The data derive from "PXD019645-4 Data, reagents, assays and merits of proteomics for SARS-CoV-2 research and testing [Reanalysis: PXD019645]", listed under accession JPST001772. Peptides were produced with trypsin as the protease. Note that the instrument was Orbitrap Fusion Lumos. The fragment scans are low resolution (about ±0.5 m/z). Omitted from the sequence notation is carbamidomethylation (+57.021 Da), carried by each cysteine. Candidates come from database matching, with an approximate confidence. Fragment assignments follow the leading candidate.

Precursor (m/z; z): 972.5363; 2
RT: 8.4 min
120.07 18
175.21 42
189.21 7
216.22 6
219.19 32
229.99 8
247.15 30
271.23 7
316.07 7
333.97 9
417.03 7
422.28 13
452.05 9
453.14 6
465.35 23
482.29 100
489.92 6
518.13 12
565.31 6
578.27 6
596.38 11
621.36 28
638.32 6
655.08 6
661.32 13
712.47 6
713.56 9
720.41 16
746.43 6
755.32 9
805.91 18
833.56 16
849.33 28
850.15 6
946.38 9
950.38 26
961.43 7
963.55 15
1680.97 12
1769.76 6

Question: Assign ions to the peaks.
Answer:
175.21  y1
219.19  a2
247.15  b2
271.23  y2-NH3
316.07  b3-H2O
333.97  b3
417.03  b4-H2O
465.35  y4-NH3
482.29  y4
489.92  y8++
518.13  b5-H2O
621.36  y5-NH3
638.32  y5
661.32  y11++
720.41  y6-NH3
746.43  y13-H2O++
755.32  y13++
805.91  y14++
833.56  y7-NH3
849.33  y15++
961.43  y8-NH3
963.55  prec-H2O++
1680.97  y15-NH3
1769.76  b16

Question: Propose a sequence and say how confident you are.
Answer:
#1 FVSTTSQNTQLVRPPIR, probability 0.99

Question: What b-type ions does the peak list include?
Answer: b2, b3 and b16.

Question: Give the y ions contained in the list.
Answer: y1, y4, y5, y8, y11, y13, y14 and y15.

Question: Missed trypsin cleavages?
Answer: Missed cleavages: none.

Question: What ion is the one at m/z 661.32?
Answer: What appears at m/z 661.32 is y11++, namely the last 11 residues (QNTQLVRPPIR), charge 2+.